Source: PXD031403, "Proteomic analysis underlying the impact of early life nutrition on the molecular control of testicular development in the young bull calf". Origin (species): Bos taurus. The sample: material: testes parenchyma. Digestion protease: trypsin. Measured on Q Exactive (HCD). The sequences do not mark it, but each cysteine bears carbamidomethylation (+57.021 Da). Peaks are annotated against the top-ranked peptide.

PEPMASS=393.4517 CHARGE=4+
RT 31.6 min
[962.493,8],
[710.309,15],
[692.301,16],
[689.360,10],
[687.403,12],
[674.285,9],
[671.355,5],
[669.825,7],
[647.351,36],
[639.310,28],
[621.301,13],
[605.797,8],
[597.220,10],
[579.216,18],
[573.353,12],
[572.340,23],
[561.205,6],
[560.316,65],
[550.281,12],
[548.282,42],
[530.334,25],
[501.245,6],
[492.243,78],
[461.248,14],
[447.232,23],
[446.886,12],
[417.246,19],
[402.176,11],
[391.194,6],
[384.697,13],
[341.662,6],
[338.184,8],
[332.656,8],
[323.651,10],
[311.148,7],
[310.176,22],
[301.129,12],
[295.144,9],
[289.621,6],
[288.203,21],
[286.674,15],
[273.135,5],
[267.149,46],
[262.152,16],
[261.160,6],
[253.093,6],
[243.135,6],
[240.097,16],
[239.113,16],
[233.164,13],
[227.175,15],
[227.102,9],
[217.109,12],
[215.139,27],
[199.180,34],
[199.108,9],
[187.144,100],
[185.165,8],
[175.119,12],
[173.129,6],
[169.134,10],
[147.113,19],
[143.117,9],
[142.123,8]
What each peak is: 147.113 y1; 187.144 a2; 215.139 b2; 310.176 y2; 338.184 VTH internal; 402.176 THY internal; 447.232 y3; 501.245 VTHY internal; 548.282 y4; 550.281 y9 2+; 605.797 y10-NH3 2+; 647.351 y5; 669.825 y11-H2O 2+; 962.493 y8
First choice: TLEQHDSIVTHYK
Est. probability: 99%
Chemical formula: C69H107N19O23
Calculated monoisotopic mass: 1569.7787 Da
Precursor mass error: -0.7 ppm
Intensity explained: 30%
Bonds covered: 8 of 12
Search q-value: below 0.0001
Source protein: General vesicular transport factor p115 (USO1, P41541)
Residues: 644-656